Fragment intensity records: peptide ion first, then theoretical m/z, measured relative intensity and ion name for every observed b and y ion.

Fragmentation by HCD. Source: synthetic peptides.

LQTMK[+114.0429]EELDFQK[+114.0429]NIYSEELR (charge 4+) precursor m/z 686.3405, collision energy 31
add_peak(175.119, 6) y1
add_peak(242.150, 34) b2
add_peak(288.203, 14) y2
add_peak(317.164, 1) y5++
add_peak(343.198, 9) b3
add_peak(398.695, 4) y6++
add_peak(417.246, 11) y3
add_peak(474.238, 2) b4
add_peak(487.734, 2) b7++
add_peak(544.276, 2) b8++
add_peak(546.288, 15) y4
add_peak(601.790, 2) b9++
add_peak(611.965, 1) b13+++
add_peak(633.320, 97) y5
add_peak(675.324, 1) b10++
add_peak(697.357, 4) y10++
add_peak(716.376, 3) b5
add_peak(757.041, 3) y16+++
add_peak(770.891, 8) y11++
add_peak(796.384, 100) y6
add_peak(800.721, 2) y17+++
add_peak(828.405, 13) y12++
add_peak(834.404, 4) y18+++
add_peak(845.419, 4) b6
add_peak(860.422, 8) b12++
add_peak(884.947, 6) y13++
add_peak(909.468, 18) y7
add_peak(917.444, 7) b13++
add_peak(949.468, 3) y14++
add_peak(973.986, 4) b14++
add_peak(974.461, 7) b7
add_peak(1013.989, 3) y15++
add_peak(1023.511, 21) y8
add_peak(1087.545, 2) b8
add_peak(1135.058, 4) y16++
add_peak(1202.572, 2) b9
add_peak(1265.648, 5) y9
add_peak(1349.641, 1) b10
add_peak(1393.707, 2) y10
add_peak(1477.699, 2) b11

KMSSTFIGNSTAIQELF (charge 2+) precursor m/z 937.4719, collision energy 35
add_peak(166.086, 85) y1
add_peak(260.143, 11) b2
add_peak(279.170, 60) y2
add_peak(347.175, 15) b3
add_peak(408.213, 6) y3
add_peak(434.207, 11) b4
add_peak(483.739, 7) b9++
add_peak(527.255, 35) b10++
add_peak(535.254, 17) b5
add_peak(536.271, 21) y4
add_peak(613.298, 12) b12++
add_peak(669.840, 6) b13++
add_peak(682.323, 44) b6
add_peak(795.407, 100) b7
add_peak(798.390, 17) b15++
add_peak(821.440, 7) y7
add_peak(852.428, 20) b8
add_peak(966.471, 32) b9
add_peak(1053.503, 17) b10
add_peak(1154.551, 21) b11
add_peak(1225.588, 82) b12
add_peak(1338.672, 40) b13
add_peak(1339.689, 12) y12

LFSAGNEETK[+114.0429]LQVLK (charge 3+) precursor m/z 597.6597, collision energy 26
add_peak(147.113, 5) y1
add_peak(260.197, 7) y2
add_peak(261.160, 23) b2
add_peak(348.192, 3) b3
add_peak(359.265, 5) y3
add_peak(472.300, 2) y7++
add_peak(487.324, 6) y4
add_peak(600.408, 7) y5
add_peak(658.364, 3) y10++
add_peak(686.875, 15) y11++
add_peak(722.394, 11) y12++
add_peak(765.910, 100) y13++
add_peak(839.444, 23) y14++
add_peak(842.546, 3) y6
add_peak(943.594, 5) y7
add_peak(1072.636, 3) y8
add_peak(1201.679, 2) y9

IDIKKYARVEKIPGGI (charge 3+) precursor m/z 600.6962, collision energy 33
add_peak(132.102, 26) y1
add_peak(229.118, 40) b2
add_peak(342.202, 4) b3
add_peak(343.198, 2) y4
add_peak(456.282, 21) y5
add_peak(494.801, 4) b8++
add_peak(520.317, 6) y10++
add_peak(584.377, 6) y6
add_peak(601.848, 28) y11++
add_peak(608.856, 6) b10++
add_peak(665.896, 100) y12++
add_peak(672.904, 10) b11++
add_peak(713.419, 3) y7
add_peak(729.943, 84) y13++
add_peak(777.972, 10) b13++
add_peak(786.485, 45) y14++
add_peak(834.993, 11) b15++
add_peak(843.999, 43) y15++
add_peak(1202.689, 4) y11